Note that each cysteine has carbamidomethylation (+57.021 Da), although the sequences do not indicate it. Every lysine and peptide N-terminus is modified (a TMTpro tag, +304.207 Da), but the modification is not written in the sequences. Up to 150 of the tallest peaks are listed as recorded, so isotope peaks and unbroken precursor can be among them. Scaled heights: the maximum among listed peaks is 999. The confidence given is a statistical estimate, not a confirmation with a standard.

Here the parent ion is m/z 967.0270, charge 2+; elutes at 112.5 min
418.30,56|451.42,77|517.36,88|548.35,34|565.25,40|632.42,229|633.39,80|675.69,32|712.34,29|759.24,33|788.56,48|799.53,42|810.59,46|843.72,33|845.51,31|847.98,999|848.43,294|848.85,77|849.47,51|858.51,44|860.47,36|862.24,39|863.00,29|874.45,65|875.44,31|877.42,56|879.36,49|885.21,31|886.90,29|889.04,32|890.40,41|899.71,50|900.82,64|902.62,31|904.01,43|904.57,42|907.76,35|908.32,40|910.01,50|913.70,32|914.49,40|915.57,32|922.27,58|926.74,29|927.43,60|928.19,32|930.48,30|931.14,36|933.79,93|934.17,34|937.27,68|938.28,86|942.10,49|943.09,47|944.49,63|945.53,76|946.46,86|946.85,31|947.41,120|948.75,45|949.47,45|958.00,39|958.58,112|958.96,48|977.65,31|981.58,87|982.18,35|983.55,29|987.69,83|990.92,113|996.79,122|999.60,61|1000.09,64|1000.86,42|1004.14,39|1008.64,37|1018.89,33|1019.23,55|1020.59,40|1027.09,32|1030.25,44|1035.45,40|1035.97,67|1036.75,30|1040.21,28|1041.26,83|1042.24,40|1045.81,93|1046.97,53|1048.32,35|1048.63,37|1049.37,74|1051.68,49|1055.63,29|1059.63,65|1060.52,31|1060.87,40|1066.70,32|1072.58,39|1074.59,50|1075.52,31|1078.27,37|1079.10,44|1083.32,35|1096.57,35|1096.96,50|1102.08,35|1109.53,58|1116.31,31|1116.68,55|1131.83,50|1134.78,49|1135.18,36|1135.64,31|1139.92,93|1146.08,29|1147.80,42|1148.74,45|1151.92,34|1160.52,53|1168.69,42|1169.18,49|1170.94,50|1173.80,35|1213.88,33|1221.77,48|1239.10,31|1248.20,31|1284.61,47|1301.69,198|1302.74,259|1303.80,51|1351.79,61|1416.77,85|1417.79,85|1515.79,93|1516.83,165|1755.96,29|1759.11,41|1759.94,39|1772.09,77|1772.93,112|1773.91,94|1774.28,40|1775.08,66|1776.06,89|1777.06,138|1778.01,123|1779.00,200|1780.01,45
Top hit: LVDQNIFSFYLNR (99%)
Mods: only the fixed ones
Elemental formula: C84[13C]7H138N20[15N]2O24
Calculated monoisotopic mass: 1932.0430 Da
Precursor mass error: -1.8 ppm
Share of listed intensity explained: 17%
Cleavages seen: 8 of 12
Observed mass: 1932.039 Da
Peaks accounted for:
632.42 b3
1301.69 y10
1515.79 y12
517.36 b2
946.46 y7
1417.79 y11 iso1
1416.77 y11
987.69 b6
633.39 b3 iso1
1059.63 y8
874.45 b5
1351.79 b9-17
418.30 b1
1116.68 b7-18
1221.77 b8
1284.61 y10-17
799.53 y6
565.25 y4
548.35 y4-17
875.44 b5 iso1
1060.52 y8 iso1
712.34 y5

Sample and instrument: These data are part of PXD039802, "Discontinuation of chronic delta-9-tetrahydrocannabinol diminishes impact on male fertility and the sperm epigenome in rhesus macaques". Organism: Macaca mulatta. The sample: run type: fraction series; material: seminal fluid; mixed conditions: pre-THC, moderate THC, heavy THC and post-discontinuation samples plus pooled reference. Protease for the digest: trypsin. The peptides were measured on Orbitrap Fusion. Fragment masses are of low resolution, good to about 0.5 m/z.